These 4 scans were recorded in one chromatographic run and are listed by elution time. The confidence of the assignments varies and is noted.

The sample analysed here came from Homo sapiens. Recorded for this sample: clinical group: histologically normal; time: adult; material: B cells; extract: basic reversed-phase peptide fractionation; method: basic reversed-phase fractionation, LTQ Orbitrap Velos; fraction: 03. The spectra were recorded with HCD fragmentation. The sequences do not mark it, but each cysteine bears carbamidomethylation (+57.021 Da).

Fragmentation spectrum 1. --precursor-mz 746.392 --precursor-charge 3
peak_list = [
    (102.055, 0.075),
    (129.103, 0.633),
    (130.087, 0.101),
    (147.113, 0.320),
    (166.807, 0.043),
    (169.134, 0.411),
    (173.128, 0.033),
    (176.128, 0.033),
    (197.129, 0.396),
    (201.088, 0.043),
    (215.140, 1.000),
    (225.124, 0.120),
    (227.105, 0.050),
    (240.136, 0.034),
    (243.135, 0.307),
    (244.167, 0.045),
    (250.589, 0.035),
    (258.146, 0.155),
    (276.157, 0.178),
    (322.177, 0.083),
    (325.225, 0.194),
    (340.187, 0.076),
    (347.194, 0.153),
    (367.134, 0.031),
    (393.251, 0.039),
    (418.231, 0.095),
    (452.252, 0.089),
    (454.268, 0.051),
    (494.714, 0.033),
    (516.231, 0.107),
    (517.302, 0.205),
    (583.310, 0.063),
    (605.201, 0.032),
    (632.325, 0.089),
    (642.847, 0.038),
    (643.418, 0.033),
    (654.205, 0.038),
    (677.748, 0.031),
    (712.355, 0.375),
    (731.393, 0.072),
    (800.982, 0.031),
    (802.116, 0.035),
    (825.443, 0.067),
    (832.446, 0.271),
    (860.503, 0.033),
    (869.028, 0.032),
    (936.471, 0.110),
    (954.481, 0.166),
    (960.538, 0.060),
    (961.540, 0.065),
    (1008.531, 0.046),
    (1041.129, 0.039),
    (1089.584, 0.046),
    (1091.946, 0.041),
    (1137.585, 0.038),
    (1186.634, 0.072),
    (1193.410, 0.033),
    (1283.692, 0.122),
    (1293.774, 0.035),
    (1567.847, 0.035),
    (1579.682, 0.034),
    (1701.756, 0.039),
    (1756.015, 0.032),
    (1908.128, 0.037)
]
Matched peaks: [(147.113, "y1"), (276.157, "y2"), (347.194, "y3"), (418.231, "y4"), (517.302, "y5"), (632.325, "y6"), (731.393, "y7"), (832.446, "y8"), (960.538, "y9"), (1089.584, "y10"), (1186.634, "y11"), (1283.692, "y12"), (243.135, "b2"), (340.187, "b3"), (825.443, "b7"), (954.481, "b8"), (129.103, "y1-H2O"), (130.087, "y1-NH3"), (258.146, "y2-H2O"), (225.124, "b2-H2O"), (322.177, "b3-H2O"), (936.471, "b8-H2O"), (102.055, "a1"), (215.140, "a2"), (169.134, "internal PV-CO"), (197.129, "internal PV"), (201.088, "internal AE"), (227.105, "internal EP"), (325.225, "internal PVK"), (452.252, "internal PPEK"), (454.268, "internal PVKE"), (516.231, "internal KEEE"), (583.310, "internal PVKEE"), (712.355, "internal PVKEEE"), (961.540, "y9 isotope")]
ID: ELPVKEEEPPEKTVDVAAEK, 99%
Explained intensity: 86% | Cleavages seen: 15 of 19 | Residues whose order the peaks leave open: E1-L2, V4-E7

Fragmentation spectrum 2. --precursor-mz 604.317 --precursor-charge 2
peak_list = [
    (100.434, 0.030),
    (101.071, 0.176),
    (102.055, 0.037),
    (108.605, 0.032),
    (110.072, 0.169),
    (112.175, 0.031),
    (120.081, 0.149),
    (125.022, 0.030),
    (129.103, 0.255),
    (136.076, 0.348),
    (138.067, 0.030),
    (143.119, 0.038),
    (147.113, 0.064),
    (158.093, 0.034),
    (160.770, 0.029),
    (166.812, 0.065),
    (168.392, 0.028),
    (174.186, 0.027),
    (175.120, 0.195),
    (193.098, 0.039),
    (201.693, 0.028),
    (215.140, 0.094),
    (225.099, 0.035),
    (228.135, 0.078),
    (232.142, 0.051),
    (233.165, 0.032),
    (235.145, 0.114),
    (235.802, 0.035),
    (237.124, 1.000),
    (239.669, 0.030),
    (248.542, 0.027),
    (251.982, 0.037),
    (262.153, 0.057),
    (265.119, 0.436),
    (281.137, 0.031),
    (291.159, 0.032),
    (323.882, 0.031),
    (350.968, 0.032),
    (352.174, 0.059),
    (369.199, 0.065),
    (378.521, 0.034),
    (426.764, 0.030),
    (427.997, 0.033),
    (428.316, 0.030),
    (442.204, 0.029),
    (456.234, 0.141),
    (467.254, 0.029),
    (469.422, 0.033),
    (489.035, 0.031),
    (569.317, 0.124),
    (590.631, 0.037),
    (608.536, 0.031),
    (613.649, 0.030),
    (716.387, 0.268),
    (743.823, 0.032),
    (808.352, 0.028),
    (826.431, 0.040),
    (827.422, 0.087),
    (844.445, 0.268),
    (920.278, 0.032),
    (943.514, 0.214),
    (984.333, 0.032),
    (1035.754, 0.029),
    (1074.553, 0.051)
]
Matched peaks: [(175.120, "y1"), (232.142, "y2"), (369.199, "y3"), (456.234, "y4"), (569.317, "y5"), (716.387, "y6"), (844.445, "y7"), (943.514, "y8"), (265.119, "b2"), (158.093, "y1-NH3"), (352.174, "y3-NH3"), (826.431, "y7-H2O"), (827.422, "y7-NH3"), (237.124, "a2"), (225.099, "internal SH"), (228.135, "internal VQ"), (101.071, "imm(Q)"), (110.072, "imm(H)"), (120.081, "imm(F)"), (136.076, "imm(Y)")]
ID: TYVQFLSHGR, 99%
Explained intensity: 68% | Cleavages seen: 8 of 9 | Residues whose order the peaks leave open: T1-Y2

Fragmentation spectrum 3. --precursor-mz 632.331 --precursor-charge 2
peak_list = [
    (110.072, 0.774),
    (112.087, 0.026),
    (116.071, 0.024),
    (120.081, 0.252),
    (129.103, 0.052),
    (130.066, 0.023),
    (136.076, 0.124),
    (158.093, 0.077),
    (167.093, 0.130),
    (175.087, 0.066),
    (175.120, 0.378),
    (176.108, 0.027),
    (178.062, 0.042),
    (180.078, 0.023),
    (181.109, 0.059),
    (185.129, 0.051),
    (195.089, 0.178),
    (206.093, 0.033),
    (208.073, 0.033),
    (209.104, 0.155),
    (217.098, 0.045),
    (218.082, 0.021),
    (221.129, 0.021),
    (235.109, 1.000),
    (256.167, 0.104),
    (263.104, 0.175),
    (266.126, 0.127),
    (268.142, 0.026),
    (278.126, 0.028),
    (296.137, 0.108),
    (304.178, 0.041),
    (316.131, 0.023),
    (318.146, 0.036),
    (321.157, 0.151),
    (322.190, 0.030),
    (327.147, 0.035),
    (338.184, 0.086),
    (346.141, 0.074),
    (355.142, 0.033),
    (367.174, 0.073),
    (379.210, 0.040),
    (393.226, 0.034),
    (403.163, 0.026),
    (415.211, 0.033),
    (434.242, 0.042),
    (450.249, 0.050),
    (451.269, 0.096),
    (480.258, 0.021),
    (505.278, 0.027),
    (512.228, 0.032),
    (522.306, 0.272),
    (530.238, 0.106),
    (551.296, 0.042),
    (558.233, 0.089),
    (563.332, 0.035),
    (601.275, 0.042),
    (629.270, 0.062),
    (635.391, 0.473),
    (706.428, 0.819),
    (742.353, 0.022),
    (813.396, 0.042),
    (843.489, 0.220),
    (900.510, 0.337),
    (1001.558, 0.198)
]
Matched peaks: [(175.120, "y1"), (338.184, "y2"), (451.269, "y3"), (522.306, "y4"), (635.391, "y5"), (706.428, "y6"), (843.489, "y7"), (900.510, "y8"), (1001.558, "y9"), (263.104, "b2"), (558.233, "b5"), (629.270, "b6"), (742.353, "b7"), (813.396, "b8"), (158.093, "y1-NH3"), (321.157, "y2-NH3"), (434.242, "y3-NH3"), (505.278, "y4-NH3"), (346.141, "b3-H2O"), (403.163, "b4-H2O"), (235.109, "a2"), (530.238, "a5"), (601.275, "a6"), (167.093, "internal GH-CO"), (181.109, "internal HA-CO"), (185.129, "internal AL"), (195.089, "internal GH"), (209.104, "internal HA"), (256.167, "internal ALA"), (266.126, "internal GHA"), (278.126, "internal TGH-H2O"), (296.137, "internal TGH"), (322.190, "internal HAL"), (367.174, "internal TGHA"), (379.210, "internal GHAL"), (393.226, "internal HALA"), (110.072, "imm(H)"), (112.087, "imm(R-NH3)"), (120.081, "imm(F)"), (136.076, "imm(Y)")]
ID: DFTGHALALYR, 99%
Explained intensity: 90% | Cleavages seen: 9 of 10 | Residues whose order the peaks leave open: D1-F2

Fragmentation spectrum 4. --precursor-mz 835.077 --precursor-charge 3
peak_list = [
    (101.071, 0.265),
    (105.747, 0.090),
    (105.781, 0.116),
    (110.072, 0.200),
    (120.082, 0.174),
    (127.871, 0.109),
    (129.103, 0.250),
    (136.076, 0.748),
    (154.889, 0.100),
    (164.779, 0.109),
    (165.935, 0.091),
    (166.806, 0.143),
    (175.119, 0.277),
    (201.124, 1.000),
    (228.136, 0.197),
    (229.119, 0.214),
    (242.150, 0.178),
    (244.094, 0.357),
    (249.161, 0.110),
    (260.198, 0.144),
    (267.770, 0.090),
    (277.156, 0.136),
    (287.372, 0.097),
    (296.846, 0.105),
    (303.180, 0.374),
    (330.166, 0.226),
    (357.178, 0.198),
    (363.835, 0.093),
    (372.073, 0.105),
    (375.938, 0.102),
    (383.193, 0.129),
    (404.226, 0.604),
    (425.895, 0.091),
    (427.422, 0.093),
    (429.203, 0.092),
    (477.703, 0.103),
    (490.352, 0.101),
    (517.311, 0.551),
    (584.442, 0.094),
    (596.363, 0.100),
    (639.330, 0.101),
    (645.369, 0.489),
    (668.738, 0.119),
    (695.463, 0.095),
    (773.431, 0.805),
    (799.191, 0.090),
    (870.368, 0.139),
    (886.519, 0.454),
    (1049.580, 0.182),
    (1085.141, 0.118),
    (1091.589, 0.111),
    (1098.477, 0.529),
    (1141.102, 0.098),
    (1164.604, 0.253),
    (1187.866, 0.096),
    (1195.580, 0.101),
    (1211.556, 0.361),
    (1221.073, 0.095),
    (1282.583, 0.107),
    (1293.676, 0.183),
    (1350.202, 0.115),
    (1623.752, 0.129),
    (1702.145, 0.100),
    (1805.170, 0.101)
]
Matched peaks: [(175.119, "y1"), (303.180, "y3"), (404.226, "y4"), (517.311, "y5"), (645.369, "y6"), (773.431, "y7"), (886.519, "y8"), (1049.580, "y9"), (1164.604, "y10"), (229.119, "b2"), (330.166, "b3"), (1098.477, "b10"), (1211.556, "b11"), (383.193, "b4-H2O"), (201.124, "a2"), (242.150, "internal IQ"), (244.094, "internal NE"), (249.161, "internal YL-CO"), (277.156, "internal YL"), (357.178, "internal NEI"), (101.071, "imm(Q)"), (110.072, "imm(H)"), (136.076, "imm(Y)")]
ID: DITATN(deam)HTNEIQDYLQQLTGAR, 50%; alternatively DITATNHTN(deam)EIQDYLQQLTGAR, 50%
Same sequence; the site is what is uncertain.